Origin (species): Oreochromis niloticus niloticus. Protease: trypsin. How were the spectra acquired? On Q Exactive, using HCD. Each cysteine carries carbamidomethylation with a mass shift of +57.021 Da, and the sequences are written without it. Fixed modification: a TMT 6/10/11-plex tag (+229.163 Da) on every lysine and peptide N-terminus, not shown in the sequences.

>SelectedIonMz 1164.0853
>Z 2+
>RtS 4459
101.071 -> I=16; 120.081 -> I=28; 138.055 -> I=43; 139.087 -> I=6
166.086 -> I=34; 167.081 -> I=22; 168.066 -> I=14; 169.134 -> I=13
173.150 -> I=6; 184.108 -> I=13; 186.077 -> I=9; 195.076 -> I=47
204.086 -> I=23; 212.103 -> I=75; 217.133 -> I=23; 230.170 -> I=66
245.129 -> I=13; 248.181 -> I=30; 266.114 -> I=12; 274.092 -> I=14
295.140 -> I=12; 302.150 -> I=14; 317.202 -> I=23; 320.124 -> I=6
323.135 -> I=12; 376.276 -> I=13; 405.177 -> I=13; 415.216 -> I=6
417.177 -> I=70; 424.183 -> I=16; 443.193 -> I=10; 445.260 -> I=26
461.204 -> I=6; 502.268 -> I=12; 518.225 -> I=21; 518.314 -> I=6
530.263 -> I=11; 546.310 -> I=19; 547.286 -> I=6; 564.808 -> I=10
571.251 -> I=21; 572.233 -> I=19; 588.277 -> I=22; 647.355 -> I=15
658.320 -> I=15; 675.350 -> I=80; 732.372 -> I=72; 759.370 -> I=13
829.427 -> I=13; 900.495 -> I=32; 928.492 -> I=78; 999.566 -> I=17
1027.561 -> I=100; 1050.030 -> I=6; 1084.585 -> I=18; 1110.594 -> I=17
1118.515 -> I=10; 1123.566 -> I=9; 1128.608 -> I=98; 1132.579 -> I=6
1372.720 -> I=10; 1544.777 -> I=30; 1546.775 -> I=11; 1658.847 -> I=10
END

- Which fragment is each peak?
  Imm-Q at 101.071, Imm-F at 120.081, y1+ at 166.086, internal PF-CO at 217.133, cleaved tag at 230.170, internal PF at 245.129, internal PFG at 302.150, b1+ at 317.202, internal FGD at 320.124, internal PFGD at 417.177, b2+ at 445.260, a3+ at 518.314, internal PFGDI at 530.263, b3+ at 546.310, a4+ at 647.355, b4-NH3+ at 658.320, b4+ at 675.350, b5+ at 732.372, b6+ at 829.427, a7+ at 900.495, b7+ at 928.492, a8+ at 999.566, b8+ at 1027.561, b9-H2O+ at 1110.594, b9+ at 1128.608, b11+ at 1372.720, b13+ at 1544.777

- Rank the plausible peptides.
  SQTEGPVVTPFGDIQM[Oxidation]QTF, fairly confident, 90%

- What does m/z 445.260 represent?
  That's b2+ at m/z 445.260, in other words the first 2 residues (SQ), charge 1+.